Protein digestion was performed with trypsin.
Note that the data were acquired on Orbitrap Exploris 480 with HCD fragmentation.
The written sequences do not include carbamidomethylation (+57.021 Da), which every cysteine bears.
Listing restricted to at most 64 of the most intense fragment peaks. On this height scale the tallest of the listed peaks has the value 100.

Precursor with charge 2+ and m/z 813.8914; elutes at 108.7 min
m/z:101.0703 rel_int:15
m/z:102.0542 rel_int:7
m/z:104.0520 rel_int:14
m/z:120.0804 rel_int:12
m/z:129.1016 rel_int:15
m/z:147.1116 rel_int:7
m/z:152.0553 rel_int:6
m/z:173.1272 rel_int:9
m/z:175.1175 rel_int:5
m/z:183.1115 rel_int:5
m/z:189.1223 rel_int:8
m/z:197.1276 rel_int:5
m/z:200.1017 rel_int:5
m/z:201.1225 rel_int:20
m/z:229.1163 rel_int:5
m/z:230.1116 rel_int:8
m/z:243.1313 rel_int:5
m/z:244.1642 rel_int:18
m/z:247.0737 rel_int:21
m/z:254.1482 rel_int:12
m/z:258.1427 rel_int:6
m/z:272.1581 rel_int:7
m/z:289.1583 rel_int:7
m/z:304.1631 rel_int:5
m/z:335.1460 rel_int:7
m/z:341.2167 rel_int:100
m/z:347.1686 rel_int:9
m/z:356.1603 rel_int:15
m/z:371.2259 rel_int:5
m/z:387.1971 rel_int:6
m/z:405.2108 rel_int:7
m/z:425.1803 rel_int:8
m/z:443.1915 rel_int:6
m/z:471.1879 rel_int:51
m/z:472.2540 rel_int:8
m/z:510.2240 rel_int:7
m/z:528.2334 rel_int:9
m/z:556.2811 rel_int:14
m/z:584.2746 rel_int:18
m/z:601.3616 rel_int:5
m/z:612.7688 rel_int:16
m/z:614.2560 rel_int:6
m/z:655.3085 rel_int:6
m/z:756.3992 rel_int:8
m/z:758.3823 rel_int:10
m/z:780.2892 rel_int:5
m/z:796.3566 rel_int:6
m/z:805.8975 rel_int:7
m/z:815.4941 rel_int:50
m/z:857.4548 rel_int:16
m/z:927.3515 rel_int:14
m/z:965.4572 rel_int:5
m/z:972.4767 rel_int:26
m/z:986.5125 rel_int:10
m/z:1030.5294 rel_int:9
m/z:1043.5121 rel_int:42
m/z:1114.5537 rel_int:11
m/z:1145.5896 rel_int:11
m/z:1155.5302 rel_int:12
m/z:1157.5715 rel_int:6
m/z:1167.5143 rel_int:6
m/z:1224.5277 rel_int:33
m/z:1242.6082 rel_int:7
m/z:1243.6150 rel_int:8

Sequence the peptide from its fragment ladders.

Converting the precursor at m/z 813.8914 (2+) to neutral mass gives 1625.768 Da.

y ions, from the C-terminus, starting at water plus a proton (19.018):
y1 147.1116: +128.0938 = K
y2 244.1642: +97.0526 = P
y3 341.2167: +97.0525 = P
y4 472.2540: +131.0373 = M
y? 756.3992: +284.1452 = maybe F + H, or Q + R; order not shown
y? 857.4548: +101.0556 = T
y? 972.4767: +115.0219 = D
y? 1043.5121: +71.0354 = A
Difference between MH+ and the last y ion: 583.26 = a gap, not read here

b-ion ladder, read starting at the N-terminus, from a single proton (1.007):
b? 356.1603: +355.1530 = a gap, not read here
b? 471.1879: +115.0276 = D
b? 584.2746: +113.0867 = L/I
b? 655.3085: +71.0339 = A
b? 1155.5302: +500.2217 = a gap, not read here

What the steps support is [355.1530 Da]DLADT[284.1452 Da]MPPK; they leave the rest open. Leu and Ile weigh the same, so both are written L.

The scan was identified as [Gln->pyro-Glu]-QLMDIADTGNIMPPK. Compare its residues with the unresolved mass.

Gap 355.1530 -> [Gln->pyro-Glu]-QLM (355.157)
Gap 284.1452 -> GNI (284.148)
Calculated mass 1625.779 Da; observed 1625.768 Da.

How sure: 0.90
Ion assignments:
- 101.0703: immonium Q
- 104.0520: immonium M
- 129.1016: y1-H2O
- 147.1116: y1
- 197.1276: a2
- 201.1225: DI-CO internal
- 229.1163: DI internal
- 244.1642: y2
- 247.0737: MD internal
- 341.2167: y3
- 356.1603: b3
- 443.1915: a4
- 471.1879: b4
- 472.2540: y4
- 556.2811: a5
- 584.2746: b5
- 655.3085: b6
- 756.3992: y7
- 758.3823: y14++
- 857.4548: y8
- 972.4767: y9
- 1043.5121: y10
- 1155.5302: b11